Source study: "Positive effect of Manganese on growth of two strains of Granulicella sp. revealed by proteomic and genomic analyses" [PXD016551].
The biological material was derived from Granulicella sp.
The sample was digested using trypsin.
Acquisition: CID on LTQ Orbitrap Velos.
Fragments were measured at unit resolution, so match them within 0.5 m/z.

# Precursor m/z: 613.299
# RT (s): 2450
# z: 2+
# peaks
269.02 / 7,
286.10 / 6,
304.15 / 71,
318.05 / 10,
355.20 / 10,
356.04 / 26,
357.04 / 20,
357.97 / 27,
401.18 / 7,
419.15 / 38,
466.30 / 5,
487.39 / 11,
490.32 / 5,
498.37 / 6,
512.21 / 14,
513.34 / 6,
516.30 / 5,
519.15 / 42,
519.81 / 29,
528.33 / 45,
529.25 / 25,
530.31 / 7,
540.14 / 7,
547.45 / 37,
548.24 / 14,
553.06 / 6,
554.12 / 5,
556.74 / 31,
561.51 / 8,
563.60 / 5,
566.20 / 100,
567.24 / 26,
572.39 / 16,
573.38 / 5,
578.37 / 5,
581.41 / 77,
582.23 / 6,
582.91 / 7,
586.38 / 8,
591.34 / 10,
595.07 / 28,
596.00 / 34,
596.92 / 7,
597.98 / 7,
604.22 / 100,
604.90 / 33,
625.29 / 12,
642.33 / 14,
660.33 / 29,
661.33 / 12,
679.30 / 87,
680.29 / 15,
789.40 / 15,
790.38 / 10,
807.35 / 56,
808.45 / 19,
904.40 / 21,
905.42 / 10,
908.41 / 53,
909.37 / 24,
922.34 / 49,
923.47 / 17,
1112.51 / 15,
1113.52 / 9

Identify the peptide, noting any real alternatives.
IGM[+15.9949]TQIFDER (99%)

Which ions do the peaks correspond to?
{"y2 +ER": 304.15, "y4 +FD": 566.20, "y5 +I": 679.30, "y6 +Q": 807.35, "y7 +T": 908.41, "y8^2 +M[+15.9949]": 528.33, "y9 +G": 1112.51, "y9^2": 556.74, "b3 +IGM[+15.9949]": 318.05, "b6 +TQI": 660.33, "b8 +FD": 922.34, "y2-18": 286.10, "b6-18": 642.33, "b7-18": 789.40, "b8-18": 904.40, "y3 or b4": 419.15, "p-18^2": 604.22, "y4 isotope": 567.24, "y5 isotope": 680.29, "y6 isotope": 808.45, "b8-18 isotope": 905.42, "y7 isotope": 909.37, "b8 isotope": 923.47, "y9 isotope": 1113.52}

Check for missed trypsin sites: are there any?
The peptide contains none.

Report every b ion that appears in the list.
b3, b6 and b8.

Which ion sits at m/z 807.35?
The m/z 807.35 peak is y6, meaning the last 6 residues (QIFDER), charge 1+.